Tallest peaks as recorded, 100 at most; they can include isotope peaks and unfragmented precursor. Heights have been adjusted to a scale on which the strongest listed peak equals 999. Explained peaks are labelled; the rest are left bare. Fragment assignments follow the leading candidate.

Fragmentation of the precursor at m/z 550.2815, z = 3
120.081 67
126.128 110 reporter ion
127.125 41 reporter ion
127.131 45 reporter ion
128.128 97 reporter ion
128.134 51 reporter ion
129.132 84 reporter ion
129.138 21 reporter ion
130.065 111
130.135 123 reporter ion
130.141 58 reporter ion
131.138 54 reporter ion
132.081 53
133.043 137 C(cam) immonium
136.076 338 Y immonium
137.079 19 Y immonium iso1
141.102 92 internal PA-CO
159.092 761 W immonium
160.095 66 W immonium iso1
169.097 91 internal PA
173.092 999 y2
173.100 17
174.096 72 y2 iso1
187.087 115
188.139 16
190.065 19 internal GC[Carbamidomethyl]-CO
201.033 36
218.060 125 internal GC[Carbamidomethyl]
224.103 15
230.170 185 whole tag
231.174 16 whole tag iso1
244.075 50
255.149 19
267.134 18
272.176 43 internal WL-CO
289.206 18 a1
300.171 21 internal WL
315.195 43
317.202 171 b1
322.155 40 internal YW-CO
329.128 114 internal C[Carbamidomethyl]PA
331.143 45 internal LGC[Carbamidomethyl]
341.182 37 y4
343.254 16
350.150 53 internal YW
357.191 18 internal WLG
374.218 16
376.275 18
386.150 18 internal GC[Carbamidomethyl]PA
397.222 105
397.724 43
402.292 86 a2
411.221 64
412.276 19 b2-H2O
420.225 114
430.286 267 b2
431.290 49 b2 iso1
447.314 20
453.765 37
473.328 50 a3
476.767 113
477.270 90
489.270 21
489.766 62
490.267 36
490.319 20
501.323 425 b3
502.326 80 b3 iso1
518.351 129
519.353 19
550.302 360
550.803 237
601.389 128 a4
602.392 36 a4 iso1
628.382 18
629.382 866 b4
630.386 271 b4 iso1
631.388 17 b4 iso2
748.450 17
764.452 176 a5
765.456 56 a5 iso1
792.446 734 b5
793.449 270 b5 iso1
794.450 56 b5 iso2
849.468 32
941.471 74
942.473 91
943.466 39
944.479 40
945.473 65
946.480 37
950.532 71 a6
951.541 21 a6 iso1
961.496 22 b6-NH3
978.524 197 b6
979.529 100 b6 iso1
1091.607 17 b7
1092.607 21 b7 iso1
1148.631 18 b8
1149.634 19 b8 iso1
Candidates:
#1 [TMT6plex]-SIAQYWLGC[Carbamidomethyl]PAPG (confident, 99%)
Chemical formula: C73[13C]4H114N17[15N]O20S; Mass error: -3.4 ppm; Backbone bonds with an ion: 10 of 12; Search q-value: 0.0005; Source protein: Vitronectin (VTN, P04004); Organism: Homo sapiens; Neutral mass: 1647.823 Da; Peptide ends: one end was not made by the enzyme

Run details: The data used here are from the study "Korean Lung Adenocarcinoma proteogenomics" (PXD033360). Derived from Homo sapiens. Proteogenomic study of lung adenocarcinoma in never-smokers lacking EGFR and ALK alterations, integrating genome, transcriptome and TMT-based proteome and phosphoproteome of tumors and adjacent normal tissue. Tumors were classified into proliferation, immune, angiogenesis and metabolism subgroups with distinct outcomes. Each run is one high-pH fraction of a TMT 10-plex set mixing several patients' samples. Recorded for this sample: material: lung tissue; clinical group: never-smoker lung adenocarcinoma without EGFR or ALK alteration; extract: tryptic peptides, high-pH reversed-phase fraction, global proteome; fraction: 22. The digest was prepared with trypsin. Recorded with HCD fragmentation (instrument: Q Exactive).